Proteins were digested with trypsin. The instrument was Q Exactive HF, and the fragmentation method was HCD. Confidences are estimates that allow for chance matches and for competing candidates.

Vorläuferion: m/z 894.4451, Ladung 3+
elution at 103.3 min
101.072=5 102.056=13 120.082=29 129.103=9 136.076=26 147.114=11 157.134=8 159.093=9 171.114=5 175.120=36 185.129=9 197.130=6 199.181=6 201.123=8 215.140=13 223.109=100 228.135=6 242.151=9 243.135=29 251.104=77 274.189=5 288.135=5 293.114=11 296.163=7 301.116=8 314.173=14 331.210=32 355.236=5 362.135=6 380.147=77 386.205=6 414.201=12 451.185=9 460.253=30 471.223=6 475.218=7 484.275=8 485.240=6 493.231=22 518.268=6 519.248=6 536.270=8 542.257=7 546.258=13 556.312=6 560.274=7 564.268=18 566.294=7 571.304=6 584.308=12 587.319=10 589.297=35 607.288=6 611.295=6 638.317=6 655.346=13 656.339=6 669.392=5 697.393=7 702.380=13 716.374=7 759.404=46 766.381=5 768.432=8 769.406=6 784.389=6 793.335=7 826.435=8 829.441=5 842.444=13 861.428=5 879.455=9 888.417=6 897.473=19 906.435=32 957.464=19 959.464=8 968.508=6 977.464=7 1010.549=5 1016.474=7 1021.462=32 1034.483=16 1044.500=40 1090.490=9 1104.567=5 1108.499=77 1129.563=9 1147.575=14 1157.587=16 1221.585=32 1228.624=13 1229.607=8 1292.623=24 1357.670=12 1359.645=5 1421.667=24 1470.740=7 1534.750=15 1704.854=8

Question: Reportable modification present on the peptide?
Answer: Yes. To report: oxidation on M19.

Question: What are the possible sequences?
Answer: SYELAGGDLAGLLEALSDM(ox)GLEEGVR (very high, 99%)

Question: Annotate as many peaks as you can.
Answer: Imm-E = 102.056 | Imm-Y = 136.076 | int(LA-CO) = 157.134 | int(GL) = 171.114 | y1 = 175.120 | int(LA) = 185.129 | int(LS) = 201.123 | int(EL-CO) = 215.140 | a2 = 223.109 | int(LAG) = 242.151 | int(EL) = 243.135 | b2 = 251.104 | y2 = 274.189 | int(YE) = 293.114 | int(ELA-H2O) = 296.163 | int(AGGD) = 301.116 | int(ELA) = 314.173 | y3 = 331.210 | int(LAGL) = 355.236 | b3-H2O = 362.135 | b3 = 380.147 | y4 = 460.253 | b4-H2O = 475.218 | b4 = 493.231 | a5 = 536.270 | b5-H2O = 546.258 | b5 = 564.268 | y5 = 589.297 | y11++ = 611.295 | y6 = 702.380 | y7 = 759.404 | b8 = 793.335 | y8-CH4SO = 842.444 | y9-CH4SO = 957.464 | b10 = 977.464 | b11-H2O = 1016.474 | y9 = 1021.462 | b11 = 1034.483 | y10-CH4SO = 1044.500 | y10-H2O = 1090.490 | y10 = 1108.499 | b12-H2O = 1129.563 | b12 = 1147.575 | y11-CH4SO = 1157.587 | y11 = 1221.585 | y12-CH4SO = 1228.624 | y12 = 1292.623 | y13-CH4SO = 1357.670 | y13 = 1421.667 | y14 = 1534.750 | y16 = 1704.854

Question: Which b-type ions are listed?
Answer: b2, b3, b4, b5, b8, b10, b11 and b12.

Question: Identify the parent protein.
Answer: Nuclear factor NF-kappa-B p100 subunit (NFKB2, Q00653), residues 820 to 845.

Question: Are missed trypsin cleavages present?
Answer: None present.